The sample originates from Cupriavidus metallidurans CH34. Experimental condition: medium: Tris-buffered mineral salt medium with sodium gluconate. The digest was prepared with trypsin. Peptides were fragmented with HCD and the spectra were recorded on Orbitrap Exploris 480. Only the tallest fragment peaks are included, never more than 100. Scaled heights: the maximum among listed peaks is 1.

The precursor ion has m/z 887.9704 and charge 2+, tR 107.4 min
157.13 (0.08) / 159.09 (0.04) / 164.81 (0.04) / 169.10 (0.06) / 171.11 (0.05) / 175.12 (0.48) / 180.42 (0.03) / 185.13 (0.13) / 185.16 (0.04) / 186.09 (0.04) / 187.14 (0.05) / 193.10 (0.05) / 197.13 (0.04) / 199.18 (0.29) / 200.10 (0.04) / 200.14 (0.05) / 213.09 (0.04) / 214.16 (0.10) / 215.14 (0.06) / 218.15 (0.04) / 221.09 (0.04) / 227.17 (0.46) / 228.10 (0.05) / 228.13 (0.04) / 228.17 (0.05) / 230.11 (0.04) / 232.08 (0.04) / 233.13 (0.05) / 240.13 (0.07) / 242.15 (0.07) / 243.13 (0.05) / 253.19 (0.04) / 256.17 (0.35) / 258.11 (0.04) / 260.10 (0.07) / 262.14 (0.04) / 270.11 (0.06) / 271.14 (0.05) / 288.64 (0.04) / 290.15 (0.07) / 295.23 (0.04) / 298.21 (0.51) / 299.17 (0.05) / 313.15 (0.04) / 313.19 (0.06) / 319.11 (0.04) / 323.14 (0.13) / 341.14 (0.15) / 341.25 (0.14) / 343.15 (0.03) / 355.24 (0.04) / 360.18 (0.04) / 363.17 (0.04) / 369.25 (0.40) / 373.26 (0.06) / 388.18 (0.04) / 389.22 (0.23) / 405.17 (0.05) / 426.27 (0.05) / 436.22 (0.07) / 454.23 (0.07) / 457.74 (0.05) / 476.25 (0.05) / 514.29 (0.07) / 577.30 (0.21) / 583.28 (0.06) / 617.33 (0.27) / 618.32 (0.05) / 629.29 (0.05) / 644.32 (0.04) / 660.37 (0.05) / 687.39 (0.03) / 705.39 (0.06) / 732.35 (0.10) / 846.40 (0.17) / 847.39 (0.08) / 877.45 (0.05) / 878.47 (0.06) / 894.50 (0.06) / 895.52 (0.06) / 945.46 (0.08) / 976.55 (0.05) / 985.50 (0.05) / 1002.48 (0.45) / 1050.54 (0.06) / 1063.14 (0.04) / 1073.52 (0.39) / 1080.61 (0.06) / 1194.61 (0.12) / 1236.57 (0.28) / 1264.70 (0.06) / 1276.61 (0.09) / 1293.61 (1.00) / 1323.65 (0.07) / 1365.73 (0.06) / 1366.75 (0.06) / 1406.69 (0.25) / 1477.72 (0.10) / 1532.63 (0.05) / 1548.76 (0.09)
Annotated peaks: 175.12 y1 +R, 290.15 y2 +D, 389.22 y3 +V, 617.33 y5 +LD, 732.35 y6 +D, 846.40 y7 +N, 945.46 y8 +V, 1002.48 y9 +G, 1073.52 y10 +A, 1236.57 y11 +Y, 1293.61 y12 +G, 1406.69 y13 +I, 1477.72 y14 +A, 1548.76 y15 +A, 227.17 b2 +IL, 298.21 b3 +A, 369.25 b4 +A, 199.18 a2, 341.25 a4, 157.13 internal LA-CO, 171.11 internal IG, 185.13 internal LA, 193.10 internal GY-CO, 221.09 internal GY, 228.13 internal AGV, 242.15 internal AIG, 256.17 internal LAA, 271.14 internal GVN, 313.19 internal AAIG
Interpretation: ILAAIGYAGVNDLDVDR
Conf.: 99%
Other possibilities: n/a
Modifications: none
Calculated monoisotopic mass: 1773.9261 Da
Matched intensity: 62%
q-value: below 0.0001
Species: Cupriavidus metallidurans
Observed mass: 1773.926 Da
Stretches of unproven order: L13-D14